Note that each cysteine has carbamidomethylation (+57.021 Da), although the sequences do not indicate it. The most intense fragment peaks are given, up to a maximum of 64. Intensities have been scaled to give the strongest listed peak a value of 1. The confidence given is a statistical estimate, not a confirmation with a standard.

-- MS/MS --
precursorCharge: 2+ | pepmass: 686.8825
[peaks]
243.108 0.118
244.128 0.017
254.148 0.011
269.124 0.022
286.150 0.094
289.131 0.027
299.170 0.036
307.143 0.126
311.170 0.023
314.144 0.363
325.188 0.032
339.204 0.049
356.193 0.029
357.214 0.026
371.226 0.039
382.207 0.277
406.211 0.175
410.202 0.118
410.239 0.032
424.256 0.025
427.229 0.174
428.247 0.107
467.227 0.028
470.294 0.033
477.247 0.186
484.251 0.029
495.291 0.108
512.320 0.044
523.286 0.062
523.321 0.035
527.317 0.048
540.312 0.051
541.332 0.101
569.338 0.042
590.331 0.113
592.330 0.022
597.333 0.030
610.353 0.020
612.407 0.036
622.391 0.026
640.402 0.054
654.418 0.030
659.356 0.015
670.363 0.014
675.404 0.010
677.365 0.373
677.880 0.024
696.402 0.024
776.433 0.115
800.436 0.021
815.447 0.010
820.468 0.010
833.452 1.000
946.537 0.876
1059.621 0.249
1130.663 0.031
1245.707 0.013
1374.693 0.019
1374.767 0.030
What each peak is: 833.452 is y8 | 946.537 is y9 | 677.365 is y6 | 314.144 is b4 | 1059.621 is y10 | 477.247 is y4 | 406.211 is y3 | 427.229 is b5 | 307.143 is y2 | 243.108 is b3 | 410.202 is b5-NH3 | 776.433 is y7 | 590.331 is y5 | 286.150 is a4 | 523.286 is b6-NH3 | 540.312 is b6 | 512.320 is a6 | 569.338 is a7 | 371.226 is internal VSLA | 299.170 is internal NAI | 1130.663 is y11 | 597.333 is b7 | 289.131 is y2-H2O | 357.214 is internal LGVS | 696.402 is b8 | 677.880 is precursor-H2O^2+ | 244.128 is internal GVS | 659.356 is y6-H2O | 815.447 is y8-H2O
Putative IDs:
- GANAILGVSLAVCK (99%)
Modifications: only the fixed ones; Molecular formula: C59H105N17O18S; Mass error: -2.9 ppm; Intensity explained: 78%; Bond coverage: 10 of 13; Measured neutral mass: 1371.750 Da; Specificity: one end was not made by the enzyme; Residues whose order the peaks leave open: G1-N3, C13-K14

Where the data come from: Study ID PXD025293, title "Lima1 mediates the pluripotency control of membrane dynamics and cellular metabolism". The sample material stems from Mus musculus. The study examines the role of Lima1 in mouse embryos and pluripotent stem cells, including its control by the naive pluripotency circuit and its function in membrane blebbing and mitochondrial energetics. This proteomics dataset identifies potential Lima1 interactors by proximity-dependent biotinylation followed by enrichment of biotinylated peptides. For digestion, trypsin was used. Which instrument? timsTOF Pro. Fragment peaks have been charge-reduced to 1+ wherever their charge could be determined.